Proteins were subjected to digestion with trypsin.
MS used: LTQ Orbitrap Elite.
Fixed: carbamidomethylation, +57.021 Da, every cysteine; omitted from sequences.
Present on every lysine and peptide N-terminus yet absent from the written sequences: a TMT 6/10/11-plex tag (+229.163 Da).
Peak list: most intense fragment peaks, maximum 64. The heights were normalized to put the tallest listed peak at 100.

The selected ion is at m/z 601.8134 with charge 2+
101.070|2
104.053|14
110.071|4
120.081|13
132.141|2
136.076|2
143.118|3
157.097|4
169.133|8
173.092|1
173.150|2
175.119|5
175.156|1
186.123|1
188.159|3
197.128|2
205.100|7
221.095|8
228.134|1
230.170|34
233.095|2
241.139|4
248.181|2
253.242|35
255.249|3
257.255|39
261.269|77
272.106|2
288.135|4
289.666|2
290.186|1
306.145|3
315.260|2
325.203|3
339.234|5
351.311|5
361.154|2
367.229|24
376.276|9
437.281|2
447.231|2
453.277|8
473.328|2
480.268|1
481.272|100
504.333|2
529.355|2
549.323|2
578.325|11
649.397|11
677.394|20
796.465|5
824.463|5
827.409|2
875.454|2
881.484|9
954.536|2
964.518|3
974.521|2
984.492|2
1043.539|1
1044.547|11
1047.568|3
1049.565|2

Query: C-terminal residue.
A, that is, alanine.

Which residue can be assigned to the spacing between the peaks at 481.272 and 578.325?
That is a gap of 97.053, so it matches proline (P) (residue mass 97.053).

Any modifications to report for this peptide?
No reportable modification.

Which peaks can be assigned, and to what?
immonium M 104.053, immonium H 110.071, immonium F 120.081, internal PV-CO 169.133, internal PV 197.128, internal TM-CO 205.100, y2+ 221.095, intact tag 230.170, internal TM 233.095, internal FGT-H2O 288.135, internal FGT 306.145, a1+ 339.234, y4-H2O+ 361.154, b1+ 367.229, a2+ 453.277, b2+ 481.272, b3+ 578.325, a4+ 649.397, b4+ 677.394, a5+ 796.465, b5+ 824.463, b6+ 881.484, b7-H2O+ 964.518

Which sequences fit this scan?
1. HNPVFGTMA: 0.99